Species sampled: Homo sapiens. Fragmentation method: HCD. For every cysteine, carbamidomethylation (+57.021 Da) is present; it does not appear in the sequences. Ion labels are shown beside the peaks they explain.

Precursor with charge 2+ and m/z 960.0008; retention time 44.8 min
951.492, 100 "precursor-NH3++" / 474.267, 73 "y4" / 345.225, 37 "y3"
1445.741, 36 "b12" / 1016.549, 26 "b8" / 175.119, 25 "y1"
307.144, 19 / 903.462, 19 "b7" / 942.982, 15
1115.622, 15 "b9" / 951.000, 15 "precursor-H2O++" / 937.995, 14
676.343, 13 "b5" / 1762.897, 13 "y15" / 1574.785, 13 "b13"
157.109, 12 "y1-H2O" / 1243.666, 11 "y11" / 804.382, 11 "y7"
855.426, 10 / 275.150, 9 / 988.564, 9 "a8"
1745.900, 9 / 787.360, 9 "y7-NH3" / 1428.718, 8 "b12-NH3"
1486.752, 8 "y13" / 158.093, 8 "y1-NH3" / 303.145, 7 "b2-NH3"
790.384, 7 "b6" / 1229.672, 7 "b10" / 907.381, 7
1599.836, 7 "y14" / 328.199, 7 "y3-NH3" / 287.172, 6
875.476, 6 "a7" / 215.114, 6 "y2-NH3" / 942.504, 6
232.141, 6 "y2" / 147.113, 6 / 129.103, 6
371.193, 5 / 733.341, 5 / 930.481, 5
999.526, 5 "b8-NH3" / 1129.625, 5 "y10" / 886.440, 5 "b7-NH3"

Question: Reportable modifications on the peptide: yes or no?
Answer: The answer is no.

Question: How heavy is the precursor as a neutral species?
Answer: (m/z − 1.00728) × 2 = 1917.987 Da.

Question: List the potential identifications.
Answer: RYINENLIVNTDELGR, near certain

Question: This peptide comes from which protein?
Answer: T-complex protein 1 subunit alpha (TCP1, P17987), residues 130 to 145.

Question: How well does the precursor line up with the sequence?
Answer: The expected m/z is 960.0027, making the error -2.0 ppm.

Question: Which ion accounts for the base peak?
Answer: m/z 951.492, ion precursor-NH3++, the whole peptide after loss of ammonia.